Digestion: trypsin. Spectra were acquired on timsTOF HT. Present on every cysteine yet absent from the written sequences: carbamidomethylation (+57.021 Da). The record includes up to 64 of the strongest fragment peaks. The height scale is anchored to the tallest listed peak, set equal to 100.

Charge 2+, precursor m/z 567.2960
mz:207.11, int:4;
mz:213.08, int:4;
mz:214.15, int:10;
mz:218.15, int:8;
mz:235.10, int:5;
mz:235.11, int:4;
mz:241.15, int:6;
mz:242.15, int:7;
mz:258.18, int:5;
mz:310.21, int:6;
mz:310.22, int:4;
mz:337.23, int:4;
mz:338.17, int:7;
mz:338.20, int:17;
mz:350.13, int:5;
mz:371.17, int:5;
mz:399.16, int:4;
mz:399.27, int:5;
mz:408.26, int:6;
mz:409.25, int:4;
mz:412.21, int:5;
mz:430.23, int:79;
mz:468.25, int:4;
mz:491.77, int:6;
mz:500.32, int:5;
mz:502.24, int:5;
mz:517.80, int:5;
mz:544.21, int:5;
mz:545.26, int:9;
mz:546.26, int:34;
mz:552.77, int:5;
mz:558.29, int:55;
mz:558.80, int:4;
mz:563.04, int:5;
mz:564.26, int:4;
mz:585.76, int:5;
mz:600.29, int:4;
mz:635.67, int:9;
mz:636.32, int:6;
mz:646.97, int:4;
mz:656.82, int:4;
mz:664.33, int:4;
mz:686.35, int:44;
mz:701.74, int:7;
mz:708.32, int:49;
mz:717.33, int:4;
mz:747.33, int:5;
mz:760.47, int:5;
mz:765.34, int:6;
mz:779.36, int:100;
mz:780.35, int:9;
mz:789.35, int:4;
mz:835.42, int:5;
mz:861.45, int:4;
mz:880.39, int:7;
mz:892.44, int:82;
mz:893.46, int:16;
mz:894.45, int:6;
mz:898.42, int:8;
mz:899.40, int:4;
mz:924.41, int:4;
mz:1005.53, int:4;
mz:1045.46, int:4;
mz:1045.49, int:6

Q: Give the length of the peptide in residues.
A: 10 amino acid residues.

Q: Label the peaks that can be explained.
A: [(214.15, "a2"), (242.15, "b2"), (337.23, "b3-18"), (338.20, "b3-17"), (350.13, "int. AYD"), (399.16, "int. DPDA"), (408.26, "b4-18"), (409.25, "b4-17"), (412.21, "y4-18"), (430.23, "y4"), (545.26, "y5"), (558.29, "parent-18^2"), (686.35, "b6-18"), (708.32, "y6"), (779.36, "y7"), (892.44, "y8"), (898.42, "b8-18"), (899.40, "b8-17"), (1005.53, "y9")]

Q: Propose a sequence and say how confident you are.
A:
1. QIIAYDPDAK	99%

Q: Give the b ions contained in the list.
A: b2.

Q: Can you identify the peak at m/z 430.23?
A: m/z 430.23 represents y4, namely the last 4 residues (PDAK), charge 1+.

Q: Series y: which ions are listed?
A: y4, y5, y6, y7, y8 and y9.